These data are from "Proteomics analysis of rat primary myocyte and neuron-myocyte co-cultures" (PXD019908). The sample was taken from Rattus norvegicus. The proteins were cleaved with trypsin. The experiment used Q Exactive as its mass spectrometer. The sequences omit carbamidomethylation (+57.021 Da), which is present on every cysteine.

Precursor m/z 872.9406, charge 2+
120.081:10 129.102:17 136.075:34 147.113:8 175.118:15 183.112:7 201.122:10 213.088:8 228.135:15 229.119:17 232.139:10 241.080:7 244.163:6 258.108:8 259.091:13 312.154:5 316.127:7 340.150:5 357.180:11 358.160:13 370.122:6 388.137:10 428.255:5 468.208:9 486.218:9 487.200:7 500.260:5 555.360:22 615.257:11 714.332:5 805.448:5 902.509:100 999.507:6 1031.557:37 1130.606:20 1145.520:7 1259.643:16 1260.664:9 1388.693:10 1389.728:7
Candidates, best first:
1) GAVEEEVEPSYPILGR (firm)
Mods: none | Monoisotopic mass: 1743.8679 Da | Cleavages seen: 10 of 15 | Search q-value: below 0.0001 | Observed mass: 1743.867 Da | Order not shown by the fragments: G1-V3, S10-Y11, P12-L14
Fragment matches: 175.118 = y1+, 232.139 = y2+, 555.360 = y5+, 805.448 = y7+, 902.509 = y8+, 1031.557 = y9+, 1130.606 = y10+, 1259.643 = y11+, 1388.693 = y12+, 228.135 = b3+, 357.180 = b4+, 486.218 = b5+, 615.257 = b6+, 714.332 = b7+, 468.208 = b5-H2O+, 201.122 = int VE-CO, 229.119 = int VE, 241.080 = int EE-H2O, 259.091 = int EE, 340.150 = int VEE-H2O, 358.160 = int VEE, 487.200 = int VEEE, 136.075 = Y immonium